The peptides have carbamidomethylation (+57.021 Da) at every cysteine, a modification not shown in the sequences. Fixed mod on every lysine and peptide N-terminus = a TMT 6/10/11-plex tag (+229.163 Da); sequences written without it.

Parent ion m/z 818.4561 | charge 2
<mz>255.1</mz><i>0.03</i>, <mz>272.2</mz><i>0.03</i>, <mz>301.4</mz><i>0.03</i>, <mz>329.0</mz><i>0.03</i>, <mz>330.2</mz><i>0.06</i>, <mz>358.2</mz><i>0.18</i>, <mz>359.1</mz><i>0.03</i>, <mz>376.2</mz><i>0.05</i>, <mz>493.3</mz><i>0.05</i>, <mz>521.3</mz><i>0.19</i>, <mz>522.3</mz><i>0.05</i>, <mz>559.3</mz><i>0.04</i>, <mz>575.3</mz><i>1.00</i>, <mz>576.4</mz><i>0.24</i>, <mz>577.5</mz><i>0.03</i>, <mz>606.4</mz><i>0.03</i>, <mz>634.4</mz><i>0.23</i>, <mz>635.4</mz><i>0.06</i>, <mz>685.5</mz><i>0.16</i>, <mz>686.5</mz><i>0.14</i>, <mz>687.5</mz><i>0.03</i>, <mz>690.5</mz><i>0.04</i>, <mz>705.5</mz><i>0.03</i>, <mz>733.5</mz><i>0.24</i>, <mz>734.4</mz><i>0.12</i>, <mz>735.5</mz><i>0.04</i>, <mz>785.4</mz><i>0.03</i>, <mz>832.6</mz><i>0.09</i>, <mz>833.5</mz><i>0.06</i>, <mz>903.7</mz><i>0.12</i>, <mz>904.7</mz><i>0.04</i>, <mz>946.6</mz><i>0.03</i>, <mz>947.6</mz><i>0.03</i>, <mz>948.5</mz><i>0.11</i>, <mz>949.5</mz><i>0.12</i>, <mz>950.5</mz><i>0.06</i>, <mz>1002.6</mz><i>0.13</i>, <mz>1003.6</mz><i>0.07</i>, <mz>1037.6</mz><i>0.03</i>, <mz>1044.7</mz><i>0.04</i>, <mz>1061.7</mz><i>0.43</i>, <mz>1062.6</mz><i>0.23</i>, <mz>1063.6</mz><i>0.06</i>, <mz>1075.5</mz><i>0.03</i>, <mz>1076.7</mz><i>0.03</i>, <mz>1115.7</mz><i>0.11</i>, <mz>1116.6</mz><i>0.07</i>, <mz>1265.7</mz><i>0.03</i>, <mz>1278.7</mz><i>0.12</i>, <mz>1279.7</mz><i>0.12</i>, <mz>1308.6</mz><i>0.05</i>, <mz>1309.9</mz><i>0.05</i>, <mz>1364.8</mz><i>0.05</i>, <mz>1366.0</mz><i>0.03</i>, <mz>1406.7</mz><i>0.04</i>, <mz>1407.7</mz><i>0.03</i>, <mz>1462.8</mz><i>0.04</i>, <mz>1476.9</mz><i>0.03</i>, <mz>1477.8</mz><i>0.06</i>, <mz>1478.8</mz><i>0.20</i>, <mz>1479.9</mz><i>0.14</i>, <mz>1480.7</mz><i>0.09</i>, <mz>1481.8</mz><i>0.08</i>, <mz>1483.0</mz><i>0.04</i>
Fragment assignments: 272.2 -> y2 +PR, 575.3 -> y5 +FGV, 690.5 -> y6 +D, 903.7 -> y8 +VN, 1002.6 -> y9 +V, 1115.7 -> y10 +L, 1278.7 -> y11 +Y, 358.2 -> b1 +Q, 521.3 -> b2 +Y, 634.4 -> b3 +L, 733.5 -> b4 +V, 832.6 -> b5 +V, 946.6 -> b6 +N, 1061.7 -> b7 +D, 1265.7 -> b9 +FG, 1364.8 -> b10 +V, 255.1 -> y2-NH3, 1044.7 -> b7-NH3, 330.2 -> a1, 606.4 -> a3, 705.5 -> a4, 359.1 -> b1 M+1, 522.3 -> b2 M+1, 576.4 -> y5 M+1, 635.4 -> b3 M+1, 734.4 -> b4 M+1, 833.5 -> b5 M+1, 904.7 -> y8 M+1, 1003.6 -> y9 M+1, 1062.6 -> b7 M+1, 1116.6 -> y10 M+1, 1279.7 -> y11 M+1, 1366.0 -> b10 M+1
Hits:
#1 QYLVVNDFGVPR (confident)
Formula: C73[13C]4H119N18[15N]O20; Precursor mass error: -0.4 ppm; Intensity explained: 69%; Bond coverage: 9 of 11; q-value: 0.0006; Residues whose order the peaks leave open: F8-G9, P11-R12

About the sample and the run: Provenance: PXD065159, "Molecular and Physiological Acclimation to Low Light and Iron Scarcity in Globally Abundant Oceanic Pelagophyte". The sample was obtained from Pelagomonas calceolata. Recorded for this sample: strain: CCMP1756; material: cells; medium: Aquil synthetic seawater; mixed conditions: iron replete, deplete and resupply at high and low light, day and night, plus pooled reference; fraction: 4. Digestion was done with trypsin. Peptides were fragmented with CID and the spectra were recorded on LTQ Orbitrap Velos. Fragments were measured at unit resolution, so match them within 0.5 m/z.